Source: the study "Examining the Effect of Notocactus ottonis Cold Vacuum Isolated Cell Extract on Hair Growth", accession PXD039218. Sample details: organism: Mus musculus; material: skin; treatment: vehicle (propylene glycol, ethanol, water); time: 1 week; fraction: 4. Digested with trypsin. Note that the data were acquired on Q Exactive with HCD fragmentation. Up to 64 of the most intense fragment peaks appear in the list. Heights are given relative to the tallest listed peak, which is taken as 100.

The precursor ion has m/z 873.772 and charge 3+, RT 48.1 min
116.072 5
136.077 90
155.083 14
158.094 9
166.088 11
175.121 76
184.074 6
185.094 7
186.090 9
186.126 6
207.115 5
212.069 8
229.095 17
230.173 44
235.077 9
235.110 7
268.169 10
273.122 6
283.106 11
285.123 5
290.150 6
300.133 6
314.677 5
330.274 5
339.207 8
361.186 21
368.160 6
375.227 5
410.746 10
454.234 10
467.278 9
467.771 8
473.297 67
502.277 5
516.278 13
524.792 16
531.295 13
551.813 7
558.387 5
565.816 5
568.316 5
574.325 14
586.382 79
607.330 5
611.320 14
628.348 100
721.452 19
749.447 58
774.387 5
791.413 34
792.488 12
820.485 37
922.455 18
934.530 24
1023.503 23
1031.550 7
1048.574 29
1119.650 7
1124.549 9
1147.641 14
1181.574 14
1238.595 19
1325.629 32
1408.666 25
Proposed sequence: K[+229.1629]DLYANNVM[+15.9949]SGGTTMYPGIADR
Confidence: 90%
Other possibilities: [+229.1629]-KDLYANNVM[+15.9949]SGGTTMYPGIADR (prob. 10%)
Calculated monoisotopic mass: 2618.2672 Da
Bonds covered: 19 of 21
Precursor neutral mass: 2618.294 Da
Stretches of unproven order: K1-D2, G18-I19
Peak identities, taking the likeliest candidate: imm Y (136.08), internal PG (155.08), y1-NH3 (158.09), y1 (175.12), internal AN (186.09), internal YA-CO (207.12), internal NN (229.10), whole tag (230.17), internal M[+15.9949]S (235.08), internal YA (235.11), internal PGI (268.17), y2-NH3 (273.12), y2 (290.15), internal ANN (300.13), y6++ (314.68), a1 (330.27), internal PGIA (339.21), y3 (361.19), b4++ (375.23), b5++ (410.75), internal PGIAD (454.23), b6++ (467.77), b2 (473.30), b7-NH3++ (516.28), b7++ (524.79), y5 (531.30), a3 (558.39), b8-NH3++ (565.82), b8++ (574.33), b3 (586.38), y6-NH3 (611.32), y6 (628.35), a4 (721.45), b4 (749.45), y7-NH3 (774.39), y7 (791.41), a5 (792.49), b5 (820.49), y8 (922.46), b6 (934.53), y9 (1023.50), b7-NH3 (1031.55), b7 (1048.57), a8 (1119.65), y10 (1124.55), b8 (1147.64), y11 (1181.57), y12 (1238.60), y13 (1325.63), y14-CH4SO (1408.67)